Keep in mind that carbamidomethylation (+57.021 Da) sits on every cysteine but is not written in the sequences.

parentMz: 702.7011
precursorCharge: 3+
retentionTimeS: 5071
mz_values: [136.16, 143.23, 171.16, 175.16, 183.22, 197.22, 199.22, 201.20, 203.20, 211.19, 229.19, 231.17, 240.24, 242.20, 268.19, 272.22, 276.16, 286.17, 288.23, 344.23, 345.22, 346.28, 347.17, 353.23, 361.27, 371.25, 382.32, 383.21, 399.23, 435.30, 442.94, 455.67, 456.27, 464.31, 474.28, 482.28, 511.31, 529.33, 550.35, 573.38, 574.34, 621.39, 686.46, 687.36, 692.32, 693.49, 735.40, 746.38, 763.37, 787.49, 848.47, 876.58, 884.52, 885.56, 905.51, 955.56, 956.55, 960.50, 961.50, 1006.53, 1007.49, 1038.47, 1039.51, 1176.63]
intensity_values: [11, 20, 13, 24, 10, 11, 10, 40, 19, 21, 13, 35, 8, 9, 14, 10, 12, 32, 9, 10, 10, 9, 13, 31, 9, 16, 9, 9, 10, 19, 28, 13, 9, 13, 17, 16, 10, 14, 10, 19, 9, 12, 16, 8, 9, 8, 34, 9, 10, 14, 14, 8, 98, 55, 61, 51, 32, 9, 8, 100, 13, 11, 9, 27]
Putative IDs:
- TELNAYAM(+15.99)QIAPTLVIADR	99%
Chemical formula: C92H152N24O30S
Monoisotopic mass: 2105.0827 Da
Explained intensity: 45%
Bond coverage: 14 of 18
Residues the ladder does not order: T1-E2, N4-A5, M8-Q9, A17-D18
Explained peaks: y8 = 884.52; y8 isotope = 885.56; y9 = 955.56; b2 = 231.17; a7 = 735.40; y9 isotope = 956.55; y8^2+ = 442.94; y1 = 175.16; y5 = 573.38; a2 = 203.20; y4 = 474.28; y6 = 686.46; y7 = 787.49; b5 = 529.33; imm. Y = 136.16; b9 = 1038.47; b3 = 344.23; b7 = 763.37; y5 isotope = 574.34; y3 = 361.27; y4-18 = 456.27; b6 = 692.32; b7-17 = 746.38; b9 isotope = 1039.51; y6 isotope = 687.36

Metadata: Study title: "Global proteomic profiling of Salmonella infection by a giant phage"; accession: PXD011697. Sample conditions: organism: Salmonella enterica serovar Typhimurium; material: cells; medium: M9CA medium with glucose. The enzyme used for digestion was trypsin. The measurements were made on Orbitrap Fusion Lumos. Low-resolution MS/MS; allow 0.5 m/z on fragment masses.